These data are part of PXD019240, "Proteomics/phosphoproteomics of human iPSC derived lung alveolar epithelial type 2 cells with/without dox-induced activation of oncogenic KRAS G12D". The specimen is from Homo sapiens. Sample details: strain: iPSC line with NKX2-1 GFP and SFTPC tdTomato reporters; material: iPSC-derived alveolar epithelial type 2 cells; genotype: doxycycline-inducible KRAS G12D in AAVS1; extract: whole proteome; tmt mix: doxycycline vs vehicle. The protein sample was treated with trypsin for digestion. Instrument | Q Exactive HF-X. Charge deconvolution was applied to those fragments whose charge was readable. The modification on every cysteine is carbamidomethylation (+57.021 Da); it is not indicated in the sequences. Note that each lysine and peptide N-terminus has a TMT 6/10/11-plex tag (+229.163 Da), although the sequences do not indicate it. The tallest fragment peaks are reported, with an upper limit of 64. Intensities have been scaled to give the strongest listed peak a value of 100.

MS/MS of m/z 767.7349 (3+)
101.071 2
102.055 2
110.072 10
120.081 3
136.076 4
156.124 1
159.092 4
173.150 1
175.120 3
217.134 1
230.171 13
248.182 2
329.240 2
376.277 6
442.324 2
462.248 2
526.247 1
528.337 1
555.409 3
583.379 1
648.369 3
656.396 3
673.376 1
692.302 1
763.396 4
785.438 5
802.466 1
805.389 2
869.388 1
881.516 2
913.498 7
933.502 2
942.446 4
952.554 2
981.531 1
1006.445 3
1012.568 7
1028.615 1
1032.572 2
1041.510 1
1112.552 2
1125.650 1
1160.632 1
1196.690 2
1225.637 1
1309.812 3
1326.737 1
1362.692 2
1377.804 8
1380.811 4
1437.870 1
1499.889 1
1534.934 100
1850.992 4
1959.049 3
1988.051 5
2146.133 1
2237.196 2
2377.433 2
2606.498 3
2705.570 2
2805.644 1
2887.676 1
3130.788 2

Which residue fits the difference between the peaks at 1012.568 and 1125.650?
The interval measures 113.082 and matches leucine or isoleucine (L/I), residue mass 113.084.

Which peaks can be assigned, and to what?
175.120	y1
526.247	y4
869.388	y7
1006.445	y8
528.337	b3
656.396	b4
785.438	b5
913.498	b6
1012.568	b7
1125.650	b8
1196.690	b9
462.248	y4-CH4SO
692.302	y6-CH4SO
805.389	y7-CH4SO
942.446	y8-CH4SO
1041.510	y9-CH4SO
1112.552	y10-CH4SO
1225.637	y11-CH4SO
981.531	b16-H2O^2+
101.071	imm. Q
102.055	imm. E
110.072	imm. H
120.081	imm. F
230.171	cleaved tag

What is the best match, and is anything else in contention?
{"ALNQEQVIAVHIDN[Deamidated]GFM[Oxidation]R": 0.95}

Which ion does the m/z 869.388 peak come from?
The annotation at m/z 869.388 is y7, which stands for the last 7 residues (IDNGFMR), charge 1+.

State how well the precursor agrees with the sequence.
The calculated m/z comes out at 767.7335, for an error of +1.9 ppm.